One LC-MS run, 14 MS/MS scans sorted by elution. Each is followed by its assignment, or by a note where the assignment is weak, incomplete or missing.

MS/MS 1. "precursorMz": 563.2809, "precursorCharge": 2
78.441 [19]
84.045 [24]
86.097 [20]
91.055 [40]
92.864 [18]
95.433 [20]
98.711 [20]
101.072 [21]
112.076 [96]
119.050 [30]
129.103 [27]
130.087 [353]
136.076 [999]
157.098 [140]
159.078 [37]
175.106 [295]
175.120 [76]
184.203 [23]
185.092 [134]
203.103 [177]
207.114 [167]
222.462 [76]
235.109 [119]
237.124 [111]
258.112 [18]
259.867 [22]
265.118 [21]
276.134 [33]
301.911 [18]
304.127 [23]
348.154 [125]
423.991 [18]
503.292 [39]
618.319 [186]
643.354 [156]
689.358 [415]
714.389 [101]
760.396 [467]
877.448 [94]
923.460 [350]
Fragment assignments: y1 +R 175.120, y4 +SQI 503.292, y5 +S[Formyl] 618.319, y6 +A 689.358, y7 +A 760.396, y8 +Y 923.460, b2 +TT 203.103, b2-H2O 185.092, b3-H2O 348.154, a2 175.106, internal YA-CO 207.114, internal YA 235.109, internal TY-CO 237.124, internal TY 265.118, imm. Q-NH3 84.045, imm. L/I 86.097, imm. Q 101.072, imm. Y 136.076
ID: TTYAAS[Formyl]SQIR
Reliability: 85%
Close rivals: TTYAASS[Formyl]QIR, probability 5%
The doubt is over which residue is modified.
Share of listed intensity explained: 73%; Bonds covered: 6 of 9; Protein: Small ribosomal subunit protein eS1 (RPS1, A0A8S8ZXF1); Order not fixed by the main ion series: S7-I9

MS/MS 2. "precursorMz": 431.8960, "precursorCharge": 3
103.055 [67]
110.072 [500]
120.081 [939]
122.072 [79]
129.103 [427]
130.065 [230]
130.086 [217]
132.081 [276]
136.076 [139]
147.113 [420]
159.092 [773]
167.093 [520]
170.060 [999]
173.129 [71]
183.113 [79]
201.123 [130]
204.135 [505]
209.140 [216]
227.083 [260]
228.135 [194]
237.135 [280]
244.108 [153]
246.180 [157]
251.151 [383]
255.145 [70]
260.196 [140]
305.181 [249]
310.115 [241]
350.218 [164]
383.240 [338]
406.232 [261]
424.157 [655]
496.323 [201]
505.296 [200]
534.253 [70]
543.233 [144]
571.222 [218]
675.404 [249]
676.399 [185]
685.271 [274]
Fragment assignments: y1 +K 147.113, y2 +V 246.180, y3 +H 383.240, y4 +I 496.323, b2 +H[Carbamidomethyl]D 310.115, b4 +GG 424.157, b5 +F 571.222, b6 +N 685.271, y1-H2O 129.103, y1-NH3 130.086, a1 167.093, a5 543.233, internal HV-CO 209.140, internal NI 228.135, internal HV 237.135, internal IH 251.151, internal IHV 350.218, imm. H 110.072, imm. F 120.081
ID: H[Carbamidomethyl]DGGFNIIHVK
Reliability: 35%
Close rivals: HD[Carbamidomethyl]GGFNIIHVK, probability 20%; [Carbamidomethyl]-HDGGFNIIHVK, probability 15%
The doubt is over which residue is modified.

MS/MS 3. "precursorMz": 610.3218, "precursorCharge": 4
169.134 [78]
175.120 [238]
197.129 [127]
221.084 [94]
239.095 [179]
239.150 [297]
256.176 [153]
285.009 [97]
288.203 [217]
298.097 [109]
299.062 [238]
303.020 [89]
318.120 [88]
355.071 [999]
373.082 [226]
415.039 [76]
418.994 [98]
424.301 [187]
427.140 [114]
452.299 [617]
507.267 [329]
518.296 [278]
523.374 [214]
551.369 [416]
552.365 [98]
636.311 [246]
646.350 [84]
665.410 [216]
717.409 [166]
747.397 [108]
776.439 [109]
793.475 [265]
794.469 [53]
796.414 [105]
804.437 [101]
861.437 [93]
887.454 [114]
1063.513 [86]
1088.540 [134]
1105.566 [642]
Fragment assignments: y1 +R 175.120, y2 +I 288.203, y4 +TE 518.296, y5 +Q 646.350, y6 +T 747.397, y7 +N 861.437, y9 +PF 1105.566, b2 +VR 256.176, b4 +PV 452.299, b5 +V 551.369, b6 +N 665.410, b7 +Q 793.475, y9-NH3 1088.540, b2-NH3 239.150, b7-NH3 776.439, b15-H2O(2+) 887.454, a4 424.301, a5 523.374, internal PV-CO 169.134, internal PV 197.129, internal C[Carbamidomethyl]H 298.097, internal EC[Carbamidomethyl]H 427.140
ID: VRPVVNQIEC[Carbamidomethyl]HPFNTQTEIR selected as M+1
Reliability: 99%
Share of listed intensity explained: 59%; Bonds covered: 12 of 19; Protein: NADP-dependent oxidoreductase domain-containing protein (SMACR_03933, A0A8S9A1G3); Order not fixed by the main ion series: V1-R2, P3-V4, I8-H11, P12-F13, T17-E18

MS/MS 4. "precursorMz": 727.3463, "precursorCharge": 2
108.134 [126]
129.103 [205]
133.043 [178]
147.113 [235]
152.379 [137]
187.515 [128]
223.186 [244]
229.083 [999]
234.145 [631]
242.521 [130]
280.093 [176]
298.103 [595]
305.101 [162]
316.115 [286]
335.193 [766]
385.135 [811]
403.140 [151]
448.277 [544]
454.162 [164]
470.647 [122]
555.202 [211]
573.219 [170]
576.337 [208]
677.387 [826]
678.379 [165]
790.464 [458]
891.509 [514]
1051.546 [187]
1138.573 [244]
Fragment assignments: y1 +K 147.113, y2 +S 234.145, y3 +T 335.193, y4 +L 448.277, y5 +Q 576.337, y6 +T 677.387, y7 +L 790.464, y8 +T 891.509, y9 +C[Carbamidomethyl] 1051.546, y10 +S 1138.573, b2 +[Formyl]-EA 229.083, b3 +S 316.115, b4 +S 403.140, y1-H2O 129.103, b3-H2O 298.103, b4-H2O 385.135, imm. C(cam) 133.043
ID: [Formyl]-EASSC[Carbamidomethyl]TLTQLTSK
Reliability: 90%
Share of listed intensity explained: 80%; Bonds covered: 11 of 12; Protein: Small ribosomal subunit protein eS1 (RPS1, A0A8S8ZXF1); Order not fixed by the main ion series: E1-A2

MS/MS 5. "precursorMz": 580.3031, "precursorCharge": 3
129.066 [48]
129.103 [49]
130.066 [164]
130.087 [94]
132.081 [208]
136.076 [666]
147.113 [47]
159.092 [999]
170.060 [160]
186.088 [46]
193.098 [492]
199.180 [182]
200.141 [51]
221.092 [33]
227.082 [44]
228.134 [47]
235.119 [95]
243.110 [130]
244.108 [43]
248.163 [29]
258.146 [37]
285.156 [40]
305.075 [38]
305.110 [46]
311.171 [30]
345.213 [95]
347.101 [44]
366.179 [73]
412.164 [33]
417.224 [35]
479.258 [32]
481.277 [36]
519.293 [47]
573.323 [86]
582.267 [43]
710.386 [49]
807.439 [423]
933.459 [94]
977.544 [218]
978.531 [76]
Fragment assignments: y1 +K 147.113, y2 +T 248.163, y3 +P 345.213, y5 +S[Formyl]L 573.323, y6 +H 710.386, y7 +P 807.439, y9 +GL 977.544, b2 +GY 221.092, y1-H2O 129.103, y1-NH3 130.087, a2 193.098, internal GA 129.066, internal AN 186.088, internal NL-CO 200.141, internal NL 228.134, internal PH 235.119, internal GAN 243.110, internal WG 244.108, internal NLG 285.156, internal HS[Formyl]L 366.179, imm. Y 136.076, imm. W 159.092
ID: GYWGANLGLPHS[Formyl]LPTK
Reliability: 85%
Share of listed intensity explained: 74%; Bonds covered: 8 of 15; Protein: Small ribosomal subunit protein uS5 (SMACR_07419, A0A8S8ZMB3); Order not fixed by the main ion series: G1-Y2, W3-L7, G8-L9, S12-L13

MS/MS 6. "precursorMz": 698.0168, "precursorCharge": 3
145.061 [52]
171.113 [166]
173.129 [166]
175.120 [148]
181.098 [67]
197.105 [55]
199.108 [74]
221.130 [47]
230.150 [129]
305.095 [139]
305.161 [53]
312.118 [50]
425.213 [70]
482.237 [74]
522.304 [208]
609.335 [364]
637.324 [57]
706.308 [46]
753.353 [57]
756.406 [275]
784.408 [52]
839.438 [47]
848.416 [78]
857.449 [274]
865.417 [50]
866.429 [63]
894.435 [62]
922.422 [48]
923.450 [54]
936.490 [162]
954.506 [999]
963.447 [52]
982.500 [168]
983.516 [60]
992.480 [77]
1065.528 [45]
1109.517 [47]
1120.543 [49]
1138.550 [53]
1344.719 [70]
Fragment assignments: y1 +R 175.120, y4 +SLF 522.304, y5 +S 609.335, y6 +F 756.406, y7 +T 857.449, y8 +P 954.506, b4 482.237, b7 +PSS 753.353, b8 +L 866.429, b9 +G 923.450, b11 +SQ 1138.550, y2-NH3 305.161, y7-H2O 839.438, y8-H2O 936.490, y9-NH3 1065.528, y16-NH3(2+) 894.435, b8-H2O 848.416, b10-H2O 992.480, b11-H2O 1120.543, a2 173.129, internal GS 145.061, internal LG 171.113, internal PT-H2O 181.098, internal PT 199.108
ID: SLSH[Carbamidomethyl]PSSLGSQPTFSSLFR
Reliability: 50%
Close rivals: [Carbamidomethyl]-SLSHPSSLGSQPTFSSLFR, probability 35%
The doubt is over which residue is modified.
Protein: SHSP domain-containing protein (SMACR_09240, A0A8S8ZPG0)

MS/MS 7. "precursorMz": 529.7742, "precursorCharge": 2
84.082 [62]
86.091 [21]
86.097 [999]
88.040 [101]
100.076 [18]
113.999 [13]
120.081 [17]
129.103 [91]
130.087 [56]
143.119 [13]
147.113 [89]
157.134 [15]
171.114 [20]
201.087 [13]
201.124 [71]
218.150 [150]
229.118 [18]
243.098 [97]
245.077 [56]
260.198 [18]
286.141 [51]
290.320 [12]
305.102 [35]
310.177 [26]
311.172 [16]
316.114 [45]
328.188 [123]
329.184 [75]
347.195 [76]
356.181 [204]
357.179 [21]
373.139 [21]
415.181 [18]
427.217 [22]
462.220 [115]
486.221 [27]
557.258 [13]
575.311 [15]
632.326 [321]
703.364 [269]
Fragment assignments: y1 +K 147.113, y2 +A 218.150, y3 +E 347.195, y4 +D 462.220, y6 +GI 632.326, y7 +A 703.364, b2 +[Formyl]-VD 243.098, b3 +L 356.181, b4 +A 427.217, y1-H2O 129.103, y1-NH3 130.087, y2-NH3 201.124, y3-H2O 329.184, a1 100.076, a3 328.188, internal GI-CO 143.119, internal GI 171.114, internal EA 201.087, internal DL 229.118, internal DE 245.077, internal GID 286.141, internal DEA 316.114, internal DLAG 357.179, internal GIDE 415.181, imm. K-NH3 84.082, imm. L/I 86.097, imm. D 88.040
ID: [Formyl]-VDLAGIDEAK
Reliability: 90%
Share of listed intensity explained: 93%; Bonds covered: 7 of 9; Order not fixed by the main ion series: V1-D2, G5-I6

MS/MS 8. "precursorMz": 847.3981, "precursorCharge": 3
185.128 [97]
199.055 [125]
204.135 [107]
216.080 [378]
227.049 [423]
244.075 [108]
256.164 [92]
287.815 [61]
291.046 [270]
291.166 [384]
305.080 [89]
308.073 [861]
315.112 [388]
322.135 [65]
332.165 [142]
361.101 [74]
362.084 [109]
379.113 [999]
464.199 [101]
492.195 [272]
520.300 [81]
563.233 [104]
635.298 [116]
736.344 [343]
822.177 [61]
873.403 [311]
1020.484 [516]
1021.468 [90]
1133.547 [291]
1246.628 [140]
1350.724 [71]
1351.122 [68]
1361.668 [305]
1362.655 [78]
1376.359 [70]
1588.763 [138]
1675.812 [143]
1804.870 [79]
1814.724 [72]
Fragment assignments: y2 +GK 204.135, y3 +S 291.166, y6 +NTE 635.298, y7 +T 736.344, y8 +H 873.403, y9 +F 1020.484, y10 +L 1133.547, y11 +L 1246.628, y12 +D 1361.668, y16 1675.812, y17 +E 1804.870, b2 +C[Carbamidomethyl]M[Oxidation] 308.073, b3 +A 379.113, b4 +L 492.195, b5 +A 563.233, b2-CH4SO 244.075, b3-CH4SO 315.112, b3-H2O 361.101, a4 464.199, internal AL 185.128, internal ALA 256.164, internal M[Oxidation]AL 332.165
ID: C[Carbamidomethyl]M[Oxidation]ALAATESGGIDLLFHTNTESGK selected as M+1
Reliability: 99%
Share of listed intensity explained: 73%; Bonds covered: 15 of 23; Protein: General stress protein FMN-binding split barrel domain-containing protein (SMACR_00802, A0A8S8ZZU6); Order not fixed by the main ion series: C1-M2, A6-T7, S9-I12, N19-E21, G23-K24

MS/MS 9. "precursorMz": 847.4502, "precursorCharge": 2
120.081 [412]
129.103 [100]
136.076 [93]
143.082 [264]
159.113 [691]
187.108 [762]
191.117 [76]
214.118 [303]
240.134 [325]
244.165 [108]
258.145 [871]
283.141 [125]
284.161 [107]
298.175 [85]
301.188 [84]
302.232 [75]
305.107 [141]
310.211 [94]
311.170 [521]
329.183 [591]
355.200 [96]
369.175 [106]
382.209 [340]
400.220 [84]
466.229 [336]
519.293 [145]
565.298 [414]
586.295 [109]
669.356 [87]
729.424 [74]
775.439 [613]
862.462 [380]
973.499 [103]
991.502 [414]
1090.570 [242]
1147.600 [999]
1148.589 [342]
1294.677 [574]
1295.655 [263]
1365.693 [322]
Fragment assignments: y4 466.229, y5 +V 565.298, y7 +PI 775.439, y8 +S 862.462, y9 +E 991.502, y10 +V 1090.570, y11 +G 1147.600, y12 +F 1294.677, y13 +A 1365.693, b2 +SV 187.108, b3 +A 258.145, b4 +A 329.183, b5 +A 400.220, y1-H2O 129.103, y9-H2O 973.499, b3-H2O 240.134, b4-H2O 311.170, b5-H2O 382.209, b7-H2O 586.295, a2 159.113, a4 301.188, internal AA 143.082, internal AAA 214.118, internal SPI 298.175, internal PIV 310.211, imm. F 120.081
ID: SVAAAFGVESPIVS[Formyl]GFK
Reliability: 85%
Share of listed intensity explained: 85%; Bonds covered: 11 of 16; Protein: 60S ribosomal protein L13 (SMACR_12601, A0A8S8ZXY5); Order not fixed by the main ion series: S1-V2, P11-I12, S14-K17

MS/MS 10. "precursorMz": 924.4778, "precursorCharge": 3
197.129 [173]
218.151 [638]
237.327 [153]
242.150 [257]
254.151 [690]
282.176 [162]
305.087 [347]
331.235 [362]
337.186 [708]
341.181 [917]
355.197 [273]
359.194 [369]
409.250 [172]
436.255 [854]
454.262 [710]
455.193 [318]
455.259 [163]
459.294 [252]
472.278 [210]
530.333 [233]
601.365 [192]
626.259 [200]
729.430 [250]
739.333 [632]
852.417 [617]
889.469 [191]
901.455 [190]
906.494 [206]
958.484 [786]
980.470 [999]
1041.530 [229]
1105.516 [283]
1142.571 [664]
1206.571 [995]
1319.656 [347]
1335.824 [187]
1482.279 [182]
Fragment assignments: y2 +AK 218.151, y3 +L 331.235, y4 +Q 459.294, y5 +A 530.333, y6 +A 601.365, y7 +Q 729.430, y10 +GGD 958.484, y11 +M[Oxidation] 1105.516, y12 +T 1206.571, y13 +I 1319.656, b4 359.194, b5 +L 472.278, y11-CH4SO 1041.530, b3-H2O 254.151, b4-H2O 341.181, b5-H2O 454.262, internal LQ 242.150, internal SLPG 355.197, internal PGGGAD 455.193
ID: ATVSLPGGGADGGGLLQITM[Oxidation]GGDQAAQLAK selected as M+1
Reliability: 90%
Share of listed intensity explained: 55%; Bonds covered: 12 of 29; Protein: Metallo-beta-lactamase domain-containing protein (SMACR_00316, A0A8S9A562); Order not fixed by the main ion series: A1-S4, P6-Q17, G21-D23, A29-K30

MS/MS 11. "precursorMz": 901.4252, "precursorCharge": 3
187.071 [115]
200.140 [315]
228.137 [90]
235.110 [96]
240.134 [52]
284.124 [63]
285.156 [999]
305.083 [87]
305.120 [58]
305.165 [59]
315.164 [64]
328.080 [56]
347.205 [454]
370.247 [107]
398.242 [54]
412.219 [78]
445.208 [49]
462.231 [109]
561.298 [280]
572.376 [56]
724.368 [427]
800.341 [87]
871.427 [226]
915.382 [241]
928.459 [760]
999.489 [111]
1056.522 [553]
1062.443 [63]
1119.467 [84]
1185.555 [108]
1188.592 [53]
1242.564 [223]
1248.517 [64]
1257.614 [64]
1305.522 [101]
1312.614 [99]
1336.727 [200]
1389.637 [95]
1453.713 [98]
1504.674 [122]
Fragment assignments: y3 +ATR 347.205, y4 +D 462.231, y5 +V 561.298, y6 +Y 724.368, y7 +F 871.427, y8 +G 928.459, y9 +A 999.489, y10 +G 1056.522, y11 +E 1185.555, y12 +G 1242.564, y13 +F 1389.637, y14 +D 1504.674, b3 +GLN 285.156, b4 +L 398.242, b12 1312.614, y4-NH3 445.208, a4 370.247, internal GE 187.071, internal LN-CO 200.140, internal LN 228.137, internal PGE 284.124, internal GEK 315.164, internal PGEK 412.219
ID: GLNLPGEKDSWDFGEGAGFYVDATR selected as M+1
Reliability: 99%
Share of listed intensity explained: 78%; Bonds covered: 14 of 24; Protein: S-formylglutathione hydrolase (SMACR_02251, A0A8S8ZJR2); Order not fixed by the main ion series: G1-N3, P5-W11, A23-R25

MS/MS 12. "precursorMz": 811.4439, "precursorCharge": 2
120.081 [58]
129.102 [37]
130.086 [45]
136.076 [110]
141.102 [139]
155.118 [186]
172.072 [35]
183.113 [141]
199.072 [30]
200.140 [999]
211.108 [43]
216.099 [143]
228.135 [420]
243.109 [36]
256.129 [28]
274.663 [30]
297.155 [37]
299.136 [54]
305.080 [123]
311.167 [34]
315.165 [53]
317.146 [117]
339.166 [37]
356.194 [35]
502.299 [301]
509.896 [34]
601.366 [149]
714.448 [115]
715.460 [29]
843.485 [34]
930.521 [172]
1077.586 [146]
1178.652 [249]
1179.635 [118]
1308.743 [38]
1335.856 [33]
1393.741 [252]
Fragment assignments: y5 502.299, y6 +V 601.366, y7 +L 714.448, y8 +E 843.485, y9 +S 930.521, y10 +F 1077.586, y11 +T 1178.652, y13 +SQ 1393.741, b2 +NI 228.135, b3 +S 315.165, y1-H2O 129.102, y1-NH3 130.086, b2-NH3 211.108, b3-H2O 297.155, a2 200.140, internal GN 172.072, internal SQ 216.099, internal GNA 243.109, internal SQT-H2O 299.136, internal SQT 317.146, internal GNAL 356.194, imm. F 120.081
ID: NISQTFSELVGNALK selected as M+1
Reliability: 90%
Share of listed intensity explained: 76%; Bonds covered: 9 of 14; Protein: Uncharacterized protein (SMACR_01113, A0A8S8ZP34); Order not fixed by the main ion series: N1-I2, G11-K15

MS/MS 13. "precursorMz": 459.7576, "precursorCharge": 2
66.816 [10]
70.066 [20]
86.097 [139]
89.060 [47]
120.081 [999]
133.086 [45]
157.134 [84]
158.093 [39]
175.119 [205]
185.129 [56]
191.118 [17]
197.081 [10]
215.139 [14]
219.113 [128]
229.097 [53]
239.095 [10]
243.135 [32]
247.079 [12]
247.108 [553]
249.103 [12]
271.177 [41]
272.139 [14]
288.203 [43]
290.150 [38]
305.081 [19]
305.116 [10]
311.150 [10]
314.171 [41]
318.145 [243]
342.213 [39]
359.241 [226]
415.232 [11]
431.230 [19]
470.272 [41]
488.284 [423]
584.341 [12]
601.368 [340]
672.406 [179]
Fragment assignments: y1 +R 175.119, y2 +L 288.203, y3 +A 359.241, y4 +E 488.284, y5 +L 601.368, y6 +A 672.406, b2 +[Formyl]-AF 247.108, b3 +A 318.145, b4 +L 431.230, y1-NH3 158.093, y2-NH3 271.177, y3-NH3 342.213, y4-H2O 470.272, y5-NH3 584.341, b2-H2O 229.097, a2 219.113, a3 290.150, internal AL-CO 157.134, internal AL 185.129, internal LE-CO 215.139, internal LE 243.135, internal ALE 314.171, imm. L/I 86.097, imm. F 120.081
ID: [Formyl]-AFALEALR
Reliability: 90%
Share of listed intensity explained: 94%; Bonds covered: 6 of 7; Protein: Uncharacterized protein (SMACR_05514, A0A8S8ZXK1); Order not fixed by the main ion series: A1-F2

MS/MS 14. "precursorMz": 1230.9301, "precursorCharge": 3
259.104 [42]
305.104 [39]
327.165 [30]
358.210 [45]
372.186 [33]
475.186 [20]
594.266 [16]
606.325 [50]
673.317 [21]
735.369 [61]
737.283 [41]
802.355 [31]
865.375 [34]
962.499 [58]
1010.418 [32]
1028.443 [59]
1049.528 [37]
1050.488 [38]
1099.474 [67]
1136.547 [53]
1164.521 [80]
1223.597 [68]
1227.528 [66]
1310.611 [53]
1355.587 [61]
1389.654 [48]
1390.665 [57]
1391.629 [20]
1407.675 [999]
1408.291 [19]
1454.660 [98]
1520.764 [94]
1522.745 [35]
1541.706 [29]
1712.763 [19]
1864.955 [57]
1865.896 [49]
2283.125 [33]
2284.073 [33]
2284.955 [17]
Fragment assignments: y3 +NPK 358.210, y5 +TF 606.325, y6 +E 735.369, y9 +GGI 962.499, y10 +S 1049.528, y11 +S 1136.547, y12 +S 1223.597, y13 +S 1310.611, y14 +P 1407.675, y15 +I 1520.764, y19 1864.955, b4 475.186, b6 +FD 737.283, b7 +K 865.375, b8 +Y 1028.443, b9 +A 1099.474, b10 +Q 1227.528, b11 +Q 1355.587, b12 +V 1454.660, b13 +S 1541.706, b15 +GN 1712.763, b21 2283.125, y14-H2O 1389.654, y14-NH3 1390.665, b8-H2O 1010.418, internal SGN 259.104, internal QVSG 372.186
ID: MLDDFDKYAQQVSGNIGSSLIPSSSSGGIETFNPK selected as M+1
Reliability: 98%
Share of listed intensity explained: 84%; Bonds covered: 21 of 34; Protein: SHSP domain-containing protein (SMACR_09240, A0A8S8ZPG0); Order not fixed by the main ion series: M1-D4, F5-D6, G14-N15, G17-L20, G27-I29, T31-F32, N33-K35

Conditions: Organism: Sordaria macrospora. Recorded for this sample: genotype: wild type; medium: SWG medium. The proteins were cleaved with trypsin. Acquisition: HCD on Q Exactive HF.